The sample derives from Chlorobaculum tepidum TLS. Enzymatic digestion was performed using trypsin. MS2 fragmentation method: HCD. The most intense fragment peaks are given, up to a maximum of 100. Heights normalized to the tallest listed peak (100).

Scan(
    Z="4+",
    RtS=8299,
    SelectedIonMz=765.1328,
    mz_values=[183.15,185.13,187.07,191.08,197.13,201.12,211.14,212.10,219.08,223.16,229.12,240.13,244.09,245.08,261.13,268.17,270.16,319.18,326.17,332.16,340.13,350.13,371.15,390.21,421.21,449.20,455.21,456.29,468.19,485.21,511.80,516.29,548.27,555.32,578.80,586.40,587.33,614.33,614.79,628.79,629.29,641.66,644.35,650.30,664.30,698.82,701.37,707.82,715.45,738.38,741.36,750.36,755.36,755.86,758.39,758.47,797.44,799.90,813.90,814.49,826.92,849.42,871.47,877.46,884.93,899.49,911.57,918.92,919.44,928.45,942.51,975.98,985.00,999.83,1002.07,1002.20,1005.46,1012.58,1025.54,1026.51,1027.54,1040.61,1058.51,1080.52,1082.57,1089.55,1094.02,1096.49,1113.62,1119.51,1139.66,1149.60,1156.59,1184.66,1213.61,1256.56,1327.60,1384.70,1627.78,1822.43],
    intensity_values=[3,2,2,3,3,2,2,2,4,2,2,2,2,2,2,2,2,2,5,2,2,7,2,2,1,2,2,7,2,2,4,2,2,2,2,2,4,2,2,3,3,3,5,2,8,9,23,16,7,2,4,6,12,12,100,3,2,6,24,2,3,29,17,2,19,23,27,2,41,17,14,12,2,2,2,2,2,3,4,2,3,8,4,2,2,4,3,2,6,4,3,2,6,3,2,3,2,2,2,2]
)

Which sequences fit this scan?
GEYVVADRDNHASLVAASIM[Oxidation]AIGGGANQVR, probability 0.99

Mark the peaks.
ion	m/z
y(8)	758.39
b(18)-H2O^2	919.44
b(16)^2	849.42
b(15)^2	813.90
y(7)	701.37
b(17)^2	884.93
y(9)	871.47
b(18)^2	928.45
b(13)^2	707.82
y(10)	942.51
b(14)-H2O^2 M+1	755.86
b(19)-H2O^2	975.98
b(14)-H2O^2	755.36
b(13)-H2O^2	698.82
b(12)^2	664.30
b(3)	350.13
y(6)	644.35
b(20)^2	1058.51
y(5)	587.33
y(11)-CH4SO	1025.54
internal M[Oxidation]A	219.08
y(8)-NH3	741.36
y(11)	1089.55
b(10)	1119.51
internal M[Oxidation]A-CO	191.08
b(11)	1256.56
b(11)^2 M+1	629.29
b(11)^2	628.79
b(21)^2	1094.02
y(4)	516.29
b(2)	187.07
b(19)^2	985.00
b(9)	1005.46
b(5)	548.27
b(4)	449.20
b(12)	1327.60
internal SL	201.12
internal IM[Oxidation]A	332.16
internal IM[Oxidation]	261.13
internal AI	185.13
a(4)	421.21

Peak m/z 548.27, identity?
Identity of m/z 548.27: b(5) - the first 5 residues (GEYVV), charge 1+.

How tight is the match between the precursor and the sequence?
The computed m/z is 765.1347; the error is therefore -2.5 ppm.